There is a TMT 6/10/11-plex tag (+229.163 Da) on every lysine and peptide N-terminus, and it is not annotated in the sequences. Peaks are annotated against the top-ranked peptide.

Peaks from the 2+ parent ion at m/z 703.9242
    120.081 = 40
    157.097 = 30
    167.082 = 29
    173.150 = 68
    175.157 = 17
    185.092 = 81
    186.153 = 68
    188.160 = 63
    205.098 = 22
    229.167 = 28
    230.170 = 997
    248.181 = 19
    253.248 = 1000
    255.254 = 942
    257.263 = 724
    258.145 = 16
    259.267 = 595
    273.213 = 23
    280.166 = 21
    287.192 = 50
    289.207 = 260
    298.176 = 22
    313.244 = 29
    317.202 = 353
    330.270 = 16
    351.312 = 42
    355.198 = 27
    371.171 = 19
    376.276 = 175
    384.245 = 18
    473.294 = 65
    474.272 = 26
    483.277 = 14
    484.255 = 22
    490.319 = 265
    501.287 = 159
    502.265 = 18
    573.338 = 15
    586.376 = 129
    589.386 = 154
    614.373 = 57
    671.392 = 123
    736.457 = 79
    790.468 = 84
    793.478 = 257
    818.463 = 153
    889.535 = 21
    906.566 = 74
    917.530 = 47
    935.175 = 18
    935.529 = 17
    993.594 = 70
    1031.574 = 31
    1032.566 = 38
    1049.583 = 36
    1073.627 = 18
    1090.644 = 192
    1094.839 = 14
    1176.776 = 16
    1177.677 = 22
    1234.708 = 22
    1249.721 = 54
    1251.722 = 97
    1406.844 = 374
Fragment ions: {"y1 +K": 376.276, "y2 +N": 490.319, "y3 +V": 589.386, "y4 +F": 736.457, "y5 +G": 793.478, "y6 +I": 906.566, "y7 +S": 993.594, "y8 +P": 1090.644, "b1 +S": 317.202, "b3 +PS": 501.287, "b4 +I": 614.373, "b5 +G": 671.392, "b6 +F": 818.463, "b7 +V": 917.530, "b8 +N": 1031.574, "y6-NH3": 889.535, "y8-NH3": 1073.627, "b3-H2O": 483.277, "a1": 289.207, "a3": 473.294, "a4": 586.376, "a6": 790.468, "p": 1406.844, "SIG internal": 258.145, "PSI-H2O internal": 280.166, "PSI internal": 298.176, "PSIG internal": 355.198, "PSIGF internal": 502.265, "immonium F": 120.081, "tag ion": 230.170}
Possible peptides:
1) SPSIGFVNK (confidence 99%)
Formula: C59[13C]8H109N13[15N]2O17
Calculated monoisotopic mass: 1405.8335 Da
Bond coverage: 8 of 8
Protein match: E2 ubiquitin-conjugating enzyme (KIW84_041803, A0A9D4XBA9)
Position in protein: 177-185
Species: Pisum sativum
Measured neutral mass: 1405.834 Da
Stretches of unproven order: none

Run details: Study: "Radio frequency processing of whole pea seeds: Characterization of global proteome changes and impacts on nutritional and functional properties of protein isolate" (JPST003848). The sample under study is from Lathyrus oleraceus subsp. oleraceus. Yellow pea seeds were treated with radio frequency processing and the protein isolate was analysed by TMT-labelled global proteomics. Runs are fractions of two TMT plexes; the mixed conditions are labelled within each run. Peptides were generated by digestion with trypsin. Measurements were performed with Q Exactive as the instrument.